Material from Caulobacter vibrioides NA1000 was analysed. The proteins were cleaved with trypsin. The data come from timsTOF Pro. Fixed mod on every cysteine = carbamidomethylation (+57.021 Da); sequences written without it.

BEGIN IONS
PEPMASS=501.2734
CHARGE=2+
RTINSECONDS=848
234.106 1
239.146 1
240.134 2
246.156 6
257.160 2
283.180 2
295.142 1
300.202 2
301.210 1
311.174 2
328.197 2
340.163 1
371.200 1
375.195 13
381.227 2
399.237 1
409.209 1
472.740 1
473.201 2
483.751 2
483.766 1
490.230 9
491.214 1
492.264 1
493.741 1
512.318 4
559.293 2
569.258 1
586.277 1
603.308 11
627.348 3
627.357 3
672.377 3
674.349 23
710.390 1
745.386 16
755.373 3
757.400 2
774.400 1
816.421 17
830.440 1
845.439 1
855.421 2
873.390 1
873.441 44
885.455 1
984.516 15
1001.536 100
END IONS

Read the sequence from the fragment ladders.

The precursor, m/z 501.2734 with charge state 2+, has neutral mass 1000.532 Da.

Here is the y series, read from the C-terminus and starting from water plus a proton (19.018):
y2 246.156: +227.138 = a gap consistent with A + R, or L/I + N, or Q + V
y3 375.195: +129.039 = E
y4 490.230: +115.035 = D
y5 603.308: +113.078 = L/I
y6 674.349: +71.041 = A
y7 745.386: +71.037 = A
y8 816.421: +71.035 = A
y9 873.441: +57.020 = G
Mass difference, last y ion to MH+: 128.10 = K

With a proton (1.007) as the starting point, the b ladder from the N-terminus reads:
b? 257.160: +256.153 = a gap consistent with K + Q
b? 328.197: +71.037 = A
b? 399.237: +71.040 = A
b? 512.318: +113.081 = L/I
b? 627.348: +115.030 = D
Delta (MH+ - H2O - last b): 356.18 = an open gap

These singly charged ions give only part of the sequence: KGAAALDE[gap 227.138]. L is written for L/I.

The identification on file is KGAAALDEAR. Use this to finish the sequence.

AR weighs 227.138, for the gap of 227.138.
The peptide's calculated mass is 1000.530 Da.

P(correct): 99%
Assigned peaks:
1001.54  p
873.44  y9
674.35  y6
816.42  y8
745.39  y7
375.20  y3
603.31  y5
490.23  y4
246.16  y2
512.32  b6
627.35  b7
240.13  b3-NH3
257.16  b3
300.20  a4
328.20  b4
311.17  b4-NH3
473.20  y4-NH3
855.42  y9-H2O
381.23  b5-H2O
586.28  y5-NH3
399.24  b5
239.15  b3-H2O
492.26  p-H2O++